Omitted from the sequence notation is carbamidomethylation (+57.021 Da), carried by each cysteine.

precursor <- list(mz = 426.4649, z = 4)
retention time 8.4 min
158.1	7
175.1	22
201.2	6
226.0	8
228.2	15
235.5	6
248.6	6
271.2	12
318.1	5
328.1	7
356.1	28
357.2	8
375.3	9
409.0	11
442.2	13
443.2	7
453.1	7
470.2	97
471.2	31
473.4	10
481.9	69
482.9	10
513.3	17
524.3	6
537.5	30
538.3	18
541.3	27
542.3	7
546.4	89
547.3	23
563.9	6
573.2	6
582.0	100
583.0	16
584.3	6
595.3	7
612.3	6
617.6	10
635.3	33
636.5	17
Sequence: RAQNAAENGRPYAER
Chance of being right: 99%
Theoretical neutral mass: 1701.8295 Da
Error: +0.6 ppm
Intensity explained: 83%
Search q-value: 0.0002
Neutral mass: 1701.830 Da
Residues the ladder does not order: R1-A2, N8-R10, A13-E14
Peak identities: 582.0 is y10^2, 470.2 is b4, 546.4 is y9^2, 481.9 is y8^2, 635.3 is y5, 471.2 is b4+i, 537.5 is y9-H2O^2, 356.1 is b3, 541.3 is b5, 175.1 is y1, 538.3 is y4, 513.3 is a5, 636.5 is y5+i, 228.2 is b2, 442.2 is a4, 271.2 is b5^2, 617.6 is y11^2, 375.3 is y3, 595.3 is b6-NH3, 542.3 is b5+i, 158.1 is y1-NH3, 524.3 is b5-NH3, 612.3 is b6, 584.3 is a6

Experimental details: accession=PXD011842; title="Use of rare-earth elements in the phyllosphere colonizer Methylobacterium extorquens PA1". Derived from Methylorubrum extorquens PA1. Sample details: strain: PA1; material: bacterial cells. Proteins were cut into peptides with trypsin. Setup: Orbitrap Fusion, HCD. Fragment tolerance: 0.5 m/z.